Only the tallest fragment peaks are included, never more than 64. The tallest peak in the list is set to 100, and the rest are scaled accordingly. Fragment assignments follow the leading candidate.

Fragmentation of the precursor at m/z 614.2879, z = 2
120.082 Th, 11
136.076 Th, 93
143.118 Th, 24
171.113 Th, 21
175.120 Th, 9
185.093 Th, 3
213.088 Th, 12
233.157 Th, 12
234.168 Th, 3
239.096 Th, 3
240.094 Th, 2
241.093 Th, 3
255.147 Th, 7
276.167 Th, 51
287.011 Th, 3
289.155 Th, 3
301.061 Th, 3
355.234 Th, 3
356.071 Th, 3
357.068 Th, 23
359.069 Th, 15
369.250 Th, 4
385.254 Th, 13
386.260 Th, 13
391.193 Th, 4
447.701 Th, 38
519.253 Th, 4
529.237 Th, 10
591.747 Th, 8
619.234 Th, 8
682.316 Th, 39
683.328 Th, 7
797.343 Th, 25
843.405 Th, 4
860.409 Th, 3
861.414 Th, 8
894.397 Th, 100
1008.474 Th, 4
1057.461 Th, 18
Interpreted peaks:
y1 175.12
y2 276.17
y3 391.19
y4 519.25
y5 682.32
y6 797.34
y7 894.40
y7²⁺ 447.70
y8 1057.46
y8²⁺ 529.24
b2 171.11
a2 143.12
int(PD-CO) 185.09
int(PD) 213.09
int(PDYQD) 619.23
imm. Y 136.08
Candidates, best first: {"AVYPDYQDTR": "99%"}
Mods: none
Theoretical neutral mass: 1226.5568 Da
Mass error: +3.6 ppm
Matched intensity: 75%
Bond coverage: 8 of 9
Protein match: GTP pyrophosphokinase rsh (rsh, Q57E90)

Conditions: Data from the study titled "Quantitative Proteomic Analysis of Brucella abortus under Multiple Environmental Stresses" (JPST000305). Material from Brucella abortus was analysed. Conditions of this sample: strain: 104-M; material: cells. Digestion of the proteins employed trypsin. The data come from Q Exactive.